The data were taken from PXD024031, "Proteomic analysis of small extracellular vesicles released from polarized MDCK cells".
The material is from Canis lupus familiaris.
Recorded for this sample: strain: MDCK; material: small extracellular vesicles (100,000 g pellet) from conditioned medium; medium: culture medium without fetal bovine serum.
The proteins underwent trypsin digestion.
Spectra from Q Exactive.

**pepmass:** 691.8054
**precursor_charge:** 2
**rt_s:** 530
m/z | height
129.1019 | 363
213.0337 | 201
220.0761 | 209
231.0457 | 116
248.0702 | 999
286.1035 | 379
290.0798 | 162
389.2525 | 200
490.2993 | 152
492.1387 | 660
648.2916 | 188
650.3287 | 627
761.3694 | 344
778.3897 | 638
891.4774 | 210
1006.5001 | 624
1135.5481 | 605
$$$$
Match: SC[Carbamidomethyl]EDIQC[Carbamidomethyl]TGGKK
Estimated confidence: 99%
Explained intensity: 90%
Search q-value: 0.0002
Observed mass: 1381.596 Da
Ion assignments: 129.1019 y1-H2O; 220.0761 a2; 248.0702 b2; 290.0798 int. C[Carbamidomethyl]E; 389.2525 y4; 490.2993 y5; 492.1387 b4; 648.2916 y11²⁺; 650.3287 y6; 761.3694 y7-NH3; 778.3897 y7; 891.4774 y8; 1006.5001 y9; 1135.5481 y10